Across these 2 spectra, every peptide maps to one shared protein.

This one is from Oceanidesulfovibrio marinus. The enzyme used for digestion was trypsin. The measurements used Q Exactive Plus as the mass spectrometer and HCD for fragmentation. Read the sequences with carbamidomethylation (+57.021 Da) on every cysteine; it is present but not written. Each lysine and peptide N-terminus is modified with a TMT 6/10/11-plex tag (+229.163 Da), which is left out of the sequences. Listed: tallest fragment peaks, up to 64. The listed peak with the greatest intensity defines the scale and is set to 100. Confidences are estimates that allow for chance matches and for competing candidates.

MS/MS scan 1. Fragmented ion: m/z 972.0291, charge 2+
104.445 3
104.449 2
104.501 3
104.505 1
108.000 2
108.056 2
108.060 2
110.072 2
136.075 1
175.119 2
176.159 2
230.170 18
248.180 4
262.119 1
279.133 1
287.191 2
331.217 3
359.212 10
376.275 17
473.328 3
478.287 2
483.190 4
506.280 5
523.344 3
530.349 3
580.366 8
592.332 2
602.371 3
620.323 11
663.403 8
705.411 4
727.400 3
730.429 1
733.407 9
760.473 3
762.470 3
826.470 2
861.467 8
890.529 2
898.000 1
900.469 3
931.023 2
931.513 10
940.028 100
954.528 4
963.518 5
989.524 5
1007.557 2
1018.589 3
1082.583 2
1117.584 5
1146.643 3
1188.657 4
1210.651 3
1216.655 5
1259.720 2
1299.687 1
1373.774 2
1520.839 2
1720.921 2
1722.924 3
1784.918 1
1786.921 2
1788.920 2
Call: EFNIQQQVM(+15.99)GFK (99%)
Identified fragments: whole tag 230.170; a1 331.217; b1 359.212; y1 376.275; a2 478.287; b2 506.280; y2 523.344; y3 580.366; a3 592.332; b3 620.323; y4-CH4SO 663.403; a4 705.411; y4 727.400; b4 733.407; y5-CH4SO 762.470; y5 826.470; b5 861.467; y6-CH4SO 890.529; precursor-CH4SO++ 940.028; y6 954.528; precursor-NH3++ 963.518; b6 989.524; y7-CH4SO 1018.589; y7 1082.583; b7 1117.584; y8-CH4SO 1146.643; a8 1188.657; y8 1210.651; b8 1216.655; b9-CH4SO 1299.687; y10-CH4SO 1373.774; y11-CH4SO 1520.839

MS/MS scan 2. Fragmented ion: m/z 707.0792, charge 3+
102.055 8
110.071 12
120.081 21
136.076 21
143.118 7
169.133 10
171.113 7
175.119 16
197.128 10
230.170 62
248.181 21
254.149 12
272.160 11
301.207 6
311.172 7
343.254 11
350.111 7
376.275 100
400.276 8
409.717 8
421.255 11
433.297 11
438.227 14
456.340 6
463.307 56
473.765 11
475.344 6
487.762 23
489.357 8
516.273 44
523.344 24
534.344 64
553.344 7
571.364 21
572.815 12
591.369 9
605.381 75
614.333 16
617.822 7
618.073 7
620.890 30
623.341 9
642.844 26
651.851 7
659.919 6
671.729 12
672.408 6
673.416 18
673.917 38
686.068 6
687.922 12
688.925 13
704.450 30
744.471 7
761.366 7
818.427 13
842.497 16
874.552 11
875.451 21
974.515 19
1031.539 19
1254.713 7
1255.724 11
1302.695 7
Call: ALEM(+15.99)GAGVGLTGLVAASK (99%)
Identified fragments: immonium E 102.055; whole tag 230.170; internal GLT-H2O 254.149; internal GLT 272.160; b1 301.207; y1 376.275; y2 463.307; y3 534.344; y4 605.381; y5 704.450; b6 818.427; y7 874.552; b7 875.451; b8 974.515; b9 1031.539; b12 1302.695

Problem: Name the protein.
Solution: Methyltransferase (DQK91_15045, A0A6P1ZED9).

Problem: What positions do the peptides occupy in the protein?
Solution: ALEMGAGVGLTGLVAASK (97-114), EFNIQQQVMGFK (218-229).

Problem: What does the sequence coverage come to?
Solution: 12% of the sequence (30 out of 258 residues).